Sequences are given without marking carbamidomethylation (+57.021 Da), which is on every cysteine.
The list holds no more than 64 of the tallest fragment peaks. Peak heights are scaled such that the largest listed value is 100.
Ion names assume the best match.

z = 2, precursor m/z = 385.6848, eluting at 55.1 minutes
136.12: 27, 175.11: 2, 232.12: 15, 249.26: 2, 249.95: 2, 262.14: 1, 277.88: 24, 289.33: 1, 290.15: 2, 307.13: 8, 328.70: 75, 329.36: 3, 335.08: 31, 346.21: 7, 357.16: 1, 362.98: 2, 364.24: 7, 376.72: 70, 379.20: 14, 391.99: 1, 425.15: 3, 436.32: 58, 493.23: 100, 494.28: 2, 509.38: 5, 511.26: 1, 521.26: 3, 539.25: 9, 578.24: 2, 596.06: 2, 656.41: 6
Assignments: 175.11 y(1), 232.12 y(2), 379.20 y(3), 436.32 y(4), 493.23 y(5), 656.41 y(6), 328.70 y(6)²⁺, 335.08 b(4), 539.25 b(6), 521.26 b(6)-H2O, 578.24 b(7)-H2O, 307.13 a(4), 364.24 a(5), 376.72 precursor-H2O²⁺, 136.12 immonium Y, 494.28 y(5) 13C
Sequence: GGYGGFGR (very high, 99%)
PTMs: none
Molecular formula: C34H47N11O10
Mass error: +5.6 ppm
Matched intensity: 88%
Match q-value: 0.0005
Taxon: Trichonephila clavipes
Residues the ladder does not order: none

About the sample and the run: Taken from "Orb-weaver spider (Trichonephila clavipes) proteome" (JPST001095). The sample was sourced from Trichonephila clavipes. Digestion protease: trypsin. Recorded on LTQ Orbitrap. Fragment tolerance: 0.5 m/z.